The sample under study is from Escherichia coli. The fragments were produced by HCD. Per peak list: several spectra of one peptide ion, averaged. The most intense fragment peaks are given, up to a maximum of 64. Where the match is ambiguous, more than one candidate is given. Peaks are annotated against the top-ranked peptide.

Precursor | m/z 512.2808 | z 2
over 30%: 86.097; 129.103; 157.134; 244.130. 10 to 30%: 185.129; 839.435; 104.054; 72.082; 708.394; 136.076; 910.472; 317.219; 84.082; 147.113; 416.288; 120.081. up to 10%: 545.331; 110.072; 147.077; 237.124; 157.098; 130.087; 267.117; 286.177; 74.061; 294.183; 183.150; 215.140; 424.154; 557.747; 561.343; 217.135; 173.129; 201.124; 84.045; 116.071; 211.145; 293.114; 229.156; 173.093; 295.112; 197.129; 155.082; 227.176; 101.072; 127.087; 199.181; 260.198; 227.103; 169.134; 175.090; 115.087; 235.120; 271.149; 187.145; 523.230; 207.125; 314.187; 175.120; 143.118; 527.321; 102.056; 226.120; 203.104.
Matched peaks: imm. V 72.082 | imm. E-H2O 84.045 | imm. K-NH3 84.082 | imm. L/I 86.097 | imm. E 102.056 | imm. M 104.054 | y1-H2O 129.103 | y1-NH3 130.087 | imm. Y 136.076 | y1 147.113 | internal-VG 157.098 | a2 157.134 | b2 185.129 | y2 260.198 | internal-MY-CO 267.117 | internal-YE 293.114 | internal-MY 295.112 | y3 317.219 | y4 416.288 | internal-MYE 424.154 | internal-MYEV 523.230 | y5-H2O 527.321 | y5 545.331 | y6 708.394 | y7 839.435 | y8 910.472
Leading candidate: LAMYEVGLK, probability 99%
Mods: none
Molecular formula: C47H78N10O13S
Cleavages seen: 8 of 8
Residues the ladder does not order: none